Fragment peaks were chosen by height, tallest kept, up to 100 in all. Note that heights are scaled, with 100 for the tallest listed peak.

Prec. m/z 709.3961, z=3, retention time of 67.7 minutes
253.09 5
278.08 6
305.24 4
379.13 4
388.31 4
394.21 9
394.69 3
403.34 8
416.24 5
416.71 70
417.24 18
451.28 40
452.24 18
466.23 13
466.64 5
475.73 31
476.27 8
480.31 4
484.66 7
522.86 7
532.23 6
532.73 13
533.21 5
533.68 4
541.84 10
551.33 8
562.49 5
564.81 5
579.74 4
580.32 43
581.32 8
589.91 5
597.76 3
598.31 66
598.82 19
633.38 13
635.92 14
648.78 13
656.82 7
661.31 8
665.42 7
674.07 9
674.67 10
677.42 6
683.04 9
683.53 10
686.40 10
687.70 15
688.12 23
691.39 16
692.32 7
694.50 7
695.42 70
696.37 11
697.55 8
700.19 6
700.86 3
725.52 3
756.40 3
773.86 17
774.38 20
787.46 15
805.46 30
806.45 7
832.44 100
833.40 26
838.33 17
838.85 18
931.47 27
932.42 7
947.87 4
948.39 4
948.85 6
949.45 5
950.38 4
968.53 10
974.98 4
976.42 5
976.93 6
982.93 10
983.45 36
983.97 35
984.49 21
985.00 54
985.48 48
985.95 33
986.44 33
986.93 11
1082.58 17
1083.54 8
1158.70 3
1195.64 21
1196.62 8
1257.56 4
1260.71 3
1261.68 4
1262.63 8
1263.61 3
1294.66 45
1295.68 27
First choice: [TMTpro]-GGLTATYNLVHDEK[TMTpro]
Confidence: 0.99
Molecular formula: C82[13C]14H154N20[15N]4O29; Precursor error: +0.0 ppm; Bond coverage: 9 of 13; Neutral mass: 2125.166 Da
Fragment annotation: 416.71 (y4++); 451.28 (y1+); 466.23 (y5++); 475.73 (b7-H2O++); 522.86 (y6++); 541.84 (b8++); 579.74 (y7++); 580.32 (y2+); 581.32 (y2+ iso1); 598.31 (b9++); 633.38 (b4+); 661.31 (y8++); 677.42 (y3-H2O+); 686.40 (b5-H2O+); 695.42 (y3+); 696.37 (y3+ iso1); 774.38 (b12++); 787.46 (b6-H2O+); 805.46 (b6+); 806.45 (b6+ iso1); 832.44 (y4+); 833.40 (y4+ iso1); 838.85 (b13++); 931.47 (y5+); 932.42 (y5+ iso1); 968.53 (b7+); 1082.58 (b8+); 1083.54 (b8+ iso1); 1158.70 (y7+); 1195.64 (b9+); 1196.62 (b9+ iso1); 1294.66 (b10+); 1295.68 (b10+ iso1)

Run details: The sample comes from Streptomyces formicae. Recorded for this sample: material: whole-cell biomass; medium: SFM agar; time: 5 days growth. Proteins were proteolysed with trypsin. The peptide ions were fragmented by CID; the mass spectrometer was Orbitrap Eclipse. Fragment m/z values are accurate only to about 0.5.